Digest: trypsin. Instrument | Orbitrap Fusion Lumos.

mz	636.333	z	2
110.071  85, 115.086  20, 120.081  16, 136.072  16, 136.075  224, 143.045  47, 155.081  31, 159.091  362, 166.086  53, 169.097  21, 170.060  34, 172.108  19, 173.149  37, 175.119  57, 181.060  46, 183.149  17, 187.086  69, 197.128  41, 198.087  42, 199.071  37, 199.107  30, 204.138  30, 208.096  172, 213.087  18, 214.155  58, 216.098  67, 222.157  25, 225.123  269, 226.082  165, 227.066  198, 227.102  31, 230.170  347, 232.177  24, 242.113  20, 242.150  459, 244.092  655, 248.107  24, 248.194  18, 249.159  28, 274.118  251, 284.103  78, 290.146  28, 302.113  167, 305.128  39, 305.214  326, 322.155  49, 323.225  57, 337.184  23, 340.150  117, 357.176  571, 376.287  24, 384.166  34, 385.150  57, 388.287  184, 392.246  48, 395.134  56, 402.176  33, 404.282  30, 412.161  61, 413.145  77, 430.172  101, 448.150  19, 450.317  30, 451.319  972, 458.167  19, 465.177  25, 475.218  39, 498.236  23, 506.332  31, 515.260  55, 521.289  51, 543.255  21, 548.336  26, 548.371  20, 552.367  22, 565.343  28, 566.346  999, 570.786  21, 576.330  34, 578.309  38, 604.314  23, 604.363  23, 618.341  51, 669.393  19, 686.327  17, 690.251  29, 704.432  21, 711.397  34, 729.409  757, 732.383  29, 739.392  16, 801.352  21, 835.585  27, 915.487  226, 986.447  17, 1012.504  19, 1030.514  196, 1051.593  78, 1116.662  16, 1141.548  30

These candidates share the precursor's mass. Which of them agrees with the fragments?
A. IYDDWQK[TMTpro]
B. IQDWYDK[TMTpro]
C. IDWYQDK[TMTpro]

Answer: B
Matches (b and y ions) = 1 for A, 8 for B and 2 for C.

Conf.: 98%
Labelled peaks: 136.075 [imm(Y)], 159.091 [imm(W)], 214.155 [a2], 216.098 [internal QD-28], 225.123 [b2-17], 242.150 [b2], 244.092 [internal QD], 274.118 [internal DW-28], 302.113 [internal DW], 305.214 [whole tag], 340.150 [b3-17], 357.176 [b3], 430.172 [internal QDW], 451.319 [y1], 465.177 [internal DWY], 515.260 [a4], 543.255 [b4], 548.336 [y2-18], 566.346 [y2], 570.786 [y6-18^2], 711.397 [y3-18], 729.409 [y3], 915.487 [y4], 1012.504 [y5-18], 1030.514 [y5], 1141.548 [y6-17]